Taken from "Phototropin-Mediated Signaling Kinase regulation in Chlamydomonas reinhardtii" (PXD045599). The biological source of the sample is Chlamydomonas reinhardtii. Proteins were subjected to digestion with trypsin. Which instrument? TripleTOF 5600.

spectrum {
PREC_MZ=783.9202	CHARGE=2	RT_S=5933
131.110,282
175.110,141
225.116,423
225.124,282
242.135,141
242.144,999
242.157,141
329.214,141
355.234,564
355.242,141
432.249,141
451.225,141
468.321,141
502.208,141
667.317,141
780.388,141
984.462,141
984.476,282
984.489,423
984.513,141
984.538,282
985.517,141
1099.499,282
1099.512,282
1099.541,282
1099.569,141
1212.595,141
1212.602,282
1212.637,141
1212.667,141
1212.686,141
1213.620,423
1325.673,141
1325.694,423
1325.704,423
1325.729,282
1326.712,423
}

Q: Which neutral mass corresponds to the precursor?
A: Computed: 1565.826 Da. Method: (m/z − 1.00728) × 2.

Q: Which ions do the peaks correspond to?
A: y(3) at 451.225 | y(5) at 667.317 | y(6) at 780.388 | y(8) at 984.476 | y(9) at 1099.499 | y(10) at 1212.595 | y(11) at 1325.673 | b(3) at 355.234 | b(4) at 468.321 | b(2)-NH3 at 225.124 | b(10)-NH3 at 1099.569

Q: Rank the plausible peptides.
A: LQLLDGFLSEFER (firm)

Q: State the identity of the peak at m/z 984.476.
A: m/z: 984.476 | Ion: y(8) | Description: the last 8 residues (GFLSEFER), charge 1+

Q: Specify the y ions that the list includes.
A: y3, y5, y6, y8, y9, y10 and y11.

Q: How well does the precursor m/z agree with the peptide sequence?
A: m/z (calc) = 783.9118; error = +10.8 ppm.

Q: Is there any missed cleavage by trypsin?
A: Missed sites: 0.